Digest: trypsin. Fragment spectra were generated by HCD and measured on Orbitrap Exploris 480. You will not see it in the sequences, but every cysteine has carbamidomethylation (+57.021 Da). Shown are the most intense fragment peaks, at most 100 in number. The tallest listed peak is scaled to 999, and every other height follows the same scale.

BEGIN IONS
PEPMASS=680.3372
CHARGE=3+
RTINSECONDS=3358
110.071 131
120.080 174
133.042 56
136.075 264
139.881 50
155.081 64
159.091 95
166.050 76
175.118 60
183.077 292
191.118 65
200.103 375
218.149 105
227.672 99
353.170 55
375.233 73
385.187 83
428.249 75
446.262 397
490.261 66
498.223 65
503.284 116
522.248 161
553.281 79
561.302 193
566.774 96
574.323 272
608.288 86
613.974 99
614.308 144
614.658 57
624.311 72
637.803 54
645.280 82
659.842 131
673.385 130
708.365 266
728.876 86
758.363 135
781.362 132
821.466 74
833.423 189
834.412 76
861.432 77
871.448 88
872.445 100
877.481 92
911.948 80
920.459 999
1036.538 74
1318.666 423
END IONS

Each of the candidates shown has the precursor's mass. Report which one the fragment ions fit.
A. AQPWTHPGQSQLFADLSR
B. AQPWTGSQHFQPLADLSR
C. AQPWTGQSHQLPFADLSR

A
Matched b and y ion counts: 11 for A, 6 for B and 7 for C.

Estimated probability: 99%
Fragment annotation:
110.071,immonium H
120.080,immonium F
155.081,internal PG
159.091,immonium W
175.118,y1+
183.077,b2-NH3+
200.103,b2+
375.233,y3+
385.187,internal PWT
490.261,y4+
522.248,internal PWTH
561.302,y5+
613.974,y16+++
614.308,y16+++ iso1
659.842,y12++
708.365,y6+
821.466,y7+
911.948,y16-NH3++
920.459,y16++
1036.538,y9+
1318.666,y12+